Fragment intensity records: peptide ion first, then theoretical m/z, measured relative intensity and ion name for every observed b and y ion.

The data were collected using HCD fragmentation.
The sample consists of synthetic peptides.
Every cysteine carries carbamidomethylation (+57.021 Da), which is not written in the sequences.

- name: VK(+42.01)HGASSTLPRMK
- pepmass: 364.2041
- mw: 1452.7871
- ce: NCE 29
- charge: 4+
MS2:
147.113  5% (y1)
204.124  11% (b3++)
232.634  3% (b4++)
266.157  12% (y4++)
268.153  3% (b5++)
270.181  2% (b2)
311.669  3% (b6++)
322.699  3% (y5++)
407.240  5% (b3)
416.739  3% (y7++)
434.254  4% (y3)
452.247  4% (y12+++)
460.255  5% (y8++)
464.262  3% (b4)
524.284  3% (y10++)
531.307  100% (y4)
535.299  5% (b5)
592.814  2% (y11++)
622.331  4% (b6)
644.391  13% (y5)
709.363  2% (b7)
745.439  7% (y6)
832.471  3% (y7)

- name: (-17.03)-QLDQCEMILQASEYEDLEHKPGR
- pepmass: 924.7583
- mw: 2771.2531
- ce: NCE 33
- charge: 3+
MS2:
175.119  19% (y1)
225.123  21% (b2)
232.140  5% (y2)
297.677  3% (y5++)
329.193  100% (y3)
340.150  33% (b3)
418.741  2% (y7++)
457.288  26% (y4)
468.209  44% (b4)
476.254  3% (y8++)
540.775  4% (y9++)
594.347  27% (y5)
622.307  7% (y10++)
628.240  21% (b5)
686.828  4% (y11++)
723.390  12% (y6)
730.344  15% (y12++)
757.282  14% (b6)
765.863  16% (y13++)
829.892  12% (y14++)
836.474  21% (y7)
886.434  25% (y15++)
888.323  2% (b7)
942.976  9% (y16++)
951.501  14% (y8)
1008.496  8% (y17++)
1073.018  3% (y18++)
1080.543  10% (y9)
1243.607  15% (y10)
1313.586  3% (b11)
1372.649  6% (y11)
1459.681  17% (y12)
1530.718  18% (y13)
1658.777  4% (y14)
1771.861  4% (y15)

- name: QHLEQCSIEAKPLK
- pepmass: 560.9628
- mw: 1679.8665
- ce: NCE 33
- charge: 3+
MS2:
147.113  23% (y1)
260.197  7% (y2)
266.125  10% (b2)
278.694  4% (y5++)
318.659  17% (b5++)
343.216  4% (y6++)
357.250  84% (y3)
379.209  5% (b3)
398.674  3% (b6++)
399.758  8% (y7++)
442.190  3% (b7++)
443.274  5% (y8++)
485.345  15% (y4)
508.251  17% (b4)
523.289  7% (y9++)
556.382  43% (y5)
587.318  7% (y10++)
636.310  18% (b5)
651.840  5% (y11++)
685.424  100% (y6)
708.382  12% (y12++)
767.888  2% (b13++)
776.911  3% (y13++)
796.341  6% (b6)
798.508  35% (y7)
883.373  10% (b7)
885.540  25% (y8)
1045.571  7% (y9)
1196.536  2% (b10)

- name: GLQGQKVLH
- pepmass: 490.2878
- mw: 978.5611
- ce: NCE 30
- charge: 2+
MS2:
156.077  100% (y1)
171.113  32% (b2)
269.161  27% (y2)
405.235  48% (y7++)
681.404  58% (y6)
711.415  18% (b7)
809.463  27% (y7)
824.499  34% (b8)

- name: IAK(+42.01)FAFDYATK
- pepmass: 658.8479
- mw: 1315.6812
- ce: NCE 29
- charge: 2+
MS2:
147.113  5% (y1)
185.128  15% (b2)
248.160  9% (y2)
319.198  9% (y3)
355.234  63% (b3)
482.261  17% (y4)
502.302  4% (b4)
566.787  43% (y9++)
573.340  3% (b5)
597.288  11% (y5)
602.306  7% (y10++)
744.356  27% (y6)
815.393  65% (y7)
835.435  1% (b7)
962.462  100% (y8)
1132.567  27% (y9)
1203.604  17% (y10)

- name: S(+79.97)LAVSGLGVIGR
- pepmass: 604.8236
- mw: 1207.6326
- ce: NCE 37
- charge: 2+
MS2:
175.119  6% (y1)
232.140  6% (y2)
281.090  18% (b2)
345.224  7% (y3)
352.127  32% (b3)
444.293  3% (y4)
501.314  20% (y5)
614.398  7% (y6)
671.420  28% (y7)
758.452  100% (y8)
857.520  69% (y9)
928.557  21% (y10)

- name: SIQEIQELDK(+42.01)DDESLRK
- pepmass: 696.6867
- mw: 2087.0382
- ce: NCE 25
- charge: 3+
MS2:
201.123  19% (b2)
329.182  7% (b3)
458.225  7% (b4)
516.770  2% (y8++)
571.309  3% (b5)
574.283  4% (y9++)
630.825  8% (y10++)
632.373  2% (y5)
695.346  15% (y11++)
747.400  3% (y6)
759.376  33% (y12++)
815.918  38% (y13++)
862.427  1% (y7)
880.439  58% (y14++)
944.468  100% (y15++)
1032.532  1% (y8)
1147.559  3% (y9)

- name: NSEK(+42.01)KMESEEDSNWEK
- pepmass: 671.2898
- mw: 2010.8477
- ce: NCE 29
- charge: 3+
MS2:
147.113  48% (y1)
202.082  51% (b2)
276.155  31% (y2)
332.158  31% (y5++)
462.235  38% (y3)
576.278  9% (y4)
663.310  75% (y5)
756.320  26% (y12++)
778.337  100% (y6)
841.372  64% (y13++)
905.894  31% (y14++)
907.379  99% (y7)
949.410  24% (y15++)
1036.422  38% (y8)
1123.454  56% (y9)
1252.496  29% (y10)
1383.537  19% (y11)

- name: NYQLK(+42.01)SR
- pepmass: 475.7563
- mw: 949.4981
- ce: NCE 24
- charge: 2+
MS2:
175.119  3% (y1)
262.151  14% (y2)
278.114  23% (b2)
337.203  7% (y5++)
406.172  20% (b3)
418.735  21% (y6++)
432.257  31% (y3)
519.256  3% (b4)
545.341  61% (y4)
673.399  100% (y5)
689.362  2% (b5)